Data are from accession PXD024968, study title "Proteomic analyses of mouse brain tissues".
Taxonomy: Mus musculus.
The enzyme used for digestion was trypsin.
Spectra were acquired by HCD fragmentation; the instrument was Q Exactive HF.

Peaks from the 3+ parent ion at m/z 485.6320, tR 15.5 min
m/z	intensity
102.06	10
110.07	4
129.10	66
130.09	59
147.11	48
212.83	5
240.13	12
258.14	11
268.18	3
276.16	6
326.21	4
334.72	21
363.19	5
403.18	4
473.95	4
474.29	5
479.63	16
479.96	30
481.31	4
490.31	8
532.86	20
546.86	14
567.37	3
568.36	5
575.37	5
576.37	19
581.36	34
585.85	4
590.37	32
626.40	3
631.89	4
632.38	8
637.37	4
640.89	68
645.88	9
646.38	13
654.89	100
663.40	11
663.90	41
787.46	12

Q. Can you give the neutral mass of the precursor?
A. 1453.874 Da; that is (m/z − 1.00728) times 3.

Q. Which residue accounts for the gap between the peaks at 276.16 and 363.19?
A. gap=87.03; residue=serine (S); residue mass=87.03

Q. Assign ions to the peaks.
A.
m/z 654.89: b11²⁺
m/z 129.10: y1-H2O
m/z 130.09: y1-NH3
m/z 147.11: y1
m/z 663.90: y11²⁺
m/z 581.36: b10-H2O²⁺
m/z 590.37: b10²⁺
m/z 479.96: precursor-NH3³⁺
m/z 334.72: b5²⁺
m/z 479.63: precursor-H2O³⁺
m/z 546.86: b9²⁺
m/z 646.38: b11-NH3²⁺
m/z 787.46: y7
m/z 258.14: y2-H2O
m/z 102.06: immonium E
m/z 645.88: b11-H2O²⁺
m/z 490.31: b8²⁺
m/z 276.16: y2
m/z 363.19: y3
m/z 585.85: y10²⁺
m/z 326.21: b5-NH3²⁺
m/z 481.31: b8-H2O²⁺
m/z 268.18: b2-NH3

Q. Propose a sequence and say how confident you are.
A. KRLNRPLTLSEK
ID confidence: firm, 99%
Next best: none found